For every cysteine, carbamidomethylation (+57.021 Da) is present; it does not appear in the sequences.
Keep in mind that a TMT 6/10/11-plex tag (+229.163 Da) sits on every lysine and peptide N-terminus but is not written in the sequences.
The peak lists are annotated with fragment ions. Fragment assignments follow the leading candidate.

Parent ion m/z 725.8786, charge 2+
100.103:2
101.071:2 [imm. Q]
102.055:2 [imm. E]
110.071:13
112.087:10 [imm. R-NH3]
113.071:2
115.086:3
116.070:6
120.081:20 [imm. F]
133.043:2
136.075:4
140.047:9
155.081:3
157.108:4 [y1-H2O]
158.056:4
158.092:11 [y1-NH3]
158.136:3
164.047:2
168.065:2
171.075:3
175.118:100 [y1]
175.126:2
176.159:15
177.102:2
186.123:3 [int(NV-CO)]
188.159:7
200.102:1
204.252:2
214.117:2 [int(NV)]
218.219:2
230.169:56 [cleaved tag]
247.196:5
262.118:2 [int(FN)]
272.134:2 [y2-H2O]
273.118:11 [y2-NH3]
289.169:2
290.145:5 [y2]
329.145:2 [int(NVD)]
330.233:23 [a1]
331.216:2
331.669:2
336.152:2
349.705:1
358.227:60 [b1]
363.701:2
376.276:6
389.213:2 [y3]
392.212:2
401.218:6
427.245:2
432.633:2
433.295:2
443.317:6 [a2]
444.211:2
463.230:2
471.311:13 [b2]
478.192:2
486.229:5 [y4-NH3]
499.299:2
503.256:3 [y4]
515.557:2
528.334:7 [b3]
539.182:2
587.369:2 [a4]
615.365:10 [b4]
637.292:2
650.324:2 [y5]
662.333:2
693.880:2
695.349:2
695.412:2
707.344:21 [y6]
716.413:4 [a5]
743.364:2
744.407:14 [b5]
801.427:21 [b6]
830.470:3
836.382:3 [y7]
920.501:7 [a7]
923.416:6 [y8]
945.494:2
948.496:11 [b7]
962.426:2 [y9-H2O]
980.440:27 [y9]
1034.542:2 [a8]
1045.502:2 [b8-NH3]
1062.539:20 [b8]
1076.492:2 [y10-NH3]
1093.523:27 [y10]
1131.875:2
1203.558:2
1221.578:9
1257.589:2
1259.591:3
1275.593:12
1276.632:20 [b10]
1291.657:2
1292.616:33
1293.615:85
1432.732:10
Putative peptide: QIGSEGFNVDR, probability 99%
PTMs: only the fixed ones | Calculated monoisotopic mass: 1449.7415 Da | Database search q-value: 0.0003

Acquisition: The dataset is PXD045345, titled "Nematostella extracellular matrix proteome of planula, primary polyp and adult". Derived from Nematostella vectensis. Protease for the digest: trypsin. The measurements were made on Q Exactive.